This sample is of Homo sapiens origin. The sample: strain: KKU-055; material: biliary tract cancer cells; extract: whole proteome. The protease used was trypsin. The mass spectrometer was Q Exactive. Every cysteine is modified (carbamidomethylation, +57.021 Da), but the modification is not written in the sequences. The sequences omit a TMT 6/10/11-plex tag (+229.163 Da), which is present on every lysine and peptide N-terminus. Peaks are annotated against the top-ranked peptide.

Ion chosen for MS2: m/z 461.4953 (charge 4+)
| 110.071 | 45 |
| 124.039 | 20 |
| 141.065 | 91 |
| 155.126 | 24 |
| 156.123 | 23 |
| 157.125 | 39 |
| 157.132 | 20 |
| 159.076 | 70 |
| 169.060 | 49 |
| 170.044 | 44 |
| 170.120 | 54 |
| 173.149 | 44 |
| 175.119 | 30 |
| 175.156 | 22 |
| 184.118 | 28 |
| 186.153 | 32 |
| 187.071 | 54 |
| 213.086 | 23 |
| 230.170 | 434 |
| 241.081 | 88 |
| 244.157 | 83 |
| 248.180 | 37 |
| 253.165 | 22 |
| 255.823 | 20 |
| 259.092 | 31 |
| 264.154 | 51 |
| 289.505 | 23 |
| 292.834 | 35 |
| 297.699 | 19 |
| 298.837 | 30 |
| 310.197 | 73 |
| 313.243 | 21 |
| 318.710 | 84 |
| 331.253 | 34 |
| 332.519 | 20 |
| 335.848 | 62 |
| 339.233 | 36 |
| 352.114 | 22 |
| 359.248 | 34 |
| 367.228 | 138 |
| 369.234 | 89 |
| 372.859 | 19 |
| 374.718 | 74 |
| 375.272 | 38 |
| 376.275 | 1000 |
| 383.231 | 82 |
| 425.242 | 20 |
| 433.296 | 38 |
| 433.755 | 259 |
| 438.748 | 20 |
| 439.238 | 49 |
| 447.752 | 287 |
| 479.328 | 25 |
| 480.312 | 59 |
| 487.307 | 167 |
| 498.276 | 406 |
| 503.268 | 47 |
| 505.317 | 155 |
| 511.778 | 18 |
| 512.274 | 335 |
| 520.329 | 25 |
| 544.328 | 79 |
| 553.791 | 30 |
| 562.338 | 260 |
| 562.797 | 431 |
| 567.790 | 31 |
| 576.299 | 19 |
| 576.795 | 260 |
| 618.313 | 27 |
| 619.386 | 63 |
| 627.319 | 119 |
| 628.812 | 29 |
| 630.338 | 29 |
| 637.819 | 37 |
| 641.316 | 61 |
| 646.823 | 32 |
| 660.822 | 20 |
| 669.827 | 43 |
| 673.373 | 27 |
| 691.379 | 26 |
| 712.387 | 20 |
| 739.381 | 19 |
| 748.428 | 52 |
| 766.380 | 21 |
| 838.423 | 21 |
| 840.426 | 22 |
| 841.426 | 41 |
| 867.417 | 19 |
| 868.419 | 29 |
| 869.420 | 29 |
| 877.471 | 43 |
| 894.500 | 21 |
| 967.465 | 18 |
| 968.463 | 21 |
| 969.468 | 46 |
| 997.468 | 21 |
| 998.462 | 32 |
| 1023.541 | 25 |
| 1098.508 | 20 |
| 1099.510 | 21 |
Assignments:
immonium H 110.071
internal-EG-CO 159.076
internal-EG-H2O 169.060
b1²⁺ 184.118
internal-EG 187.071
whole tag 230.170
internal-EE-H2O 241.081
y2-H2O²⁺ 244.157
y2²⁺ 253.165
b4³⁺ 255.823
internal-EE 259.092
b5³⁺ 298.837
b3-NH3²⁺ 310.197
b3²⁺ 318.710
a1 339.233
y1-NH3 359.248
b1 367.228
b4-NH3²⁺ 374.718
y1 376.275
b4²⁺ 383.231
b5-H2O²⁺ 438.748
b5-NH3²⁺ 439.238
b5²⁺ 447.752
b2 480.312
y2-H2O 487.307
b6-H2O²⁺ 503.268
y2 505.317
b6²⁺ 512.274
y3-H2O 544.328
y3 562.338
b7-H2O²⁺ 567.790
b7²⁺ 576.795
b3-NH3 619.386
b8²⁺ 641.316
b9-H2O²⁺ 660.822
b9²⁺ 669.827
y4-H2O 673.373
y4 691.379
b4-NH3 748.428
b5-NH3 877.471
b5 894.500
b6 1023.541
Interpretation: HLREEEEEGEK (almost certain, 99%)
Mods: only the fixed ones; Formula: C72[13C]8H129N19[15N]2O28; Theoretical neutral mass: 1841.9525 Da; Precursor error: -0.2 ppm; From protein: Coiled-coil domain-containing protein 12 (CCDC12, Q8WUD4); Position in protein: 43-53; Protein's organism: Homo sapiens; Observed mass: 1841.952 Da; Order taken from the database: none